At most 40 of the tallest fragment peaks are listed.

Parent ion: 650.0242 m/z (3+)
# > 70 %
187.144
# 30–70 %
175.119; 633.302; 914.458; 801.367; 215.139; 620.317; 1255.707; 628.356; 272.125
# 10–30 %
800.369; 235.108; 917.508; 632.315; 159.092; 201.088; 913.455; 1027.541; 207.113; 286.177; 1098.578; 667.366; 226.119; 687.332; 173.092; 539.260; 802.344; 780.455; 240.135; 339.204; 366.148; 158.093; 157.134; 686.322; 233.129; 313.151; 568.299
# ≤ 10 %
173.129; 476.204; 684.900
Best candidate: TLAYMLPAAVHIVHQQR
Estimated confidence: confident
Mods: none
Elemental formula: C88H142N26O22S
Error: -0.3 ppm
Cleavages seen: 9 of 16
Neutral mass: 1947.051 Da
Fragment ions: 187.14 (a2), 175.12 (y1), 215.14 (b2), 1255.71 (y11), 628.36 (y11++), 917.51 (y7), 286.18 (b3), 667.37 (y5), 780.46 (y6), 240.14 (int. PAA), 339.20 (int. PAAV), 366.15 (int. AYM), 158.09 (y1-NH3), 568.30 (y4), 684.90 (y12++)
Probable co-eluting peptide: EAALLNFYSNR/2 at m/z 649.33, with 201.09 (b2), 272.13 (b3), 539.26 (y4), 800.37 (y6), 913.46 (y7)

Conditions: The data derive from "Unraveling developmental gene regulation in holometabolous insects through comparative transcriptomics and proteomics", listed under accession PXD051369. The sample is from Bombyx mori. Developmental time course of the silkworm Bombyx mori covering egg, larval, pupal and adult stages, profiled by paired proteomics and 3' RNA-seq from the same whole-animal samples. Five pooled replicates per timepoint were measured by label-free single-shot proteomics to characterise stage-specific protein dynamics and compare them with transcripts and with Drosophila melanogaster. Experimental condition: material: whole animal; time: egg, freshly laid (white); stage: egg. The protease here was trypsin. Which instrument and fragmentation? Orbitrap Exploris 480 and HCD.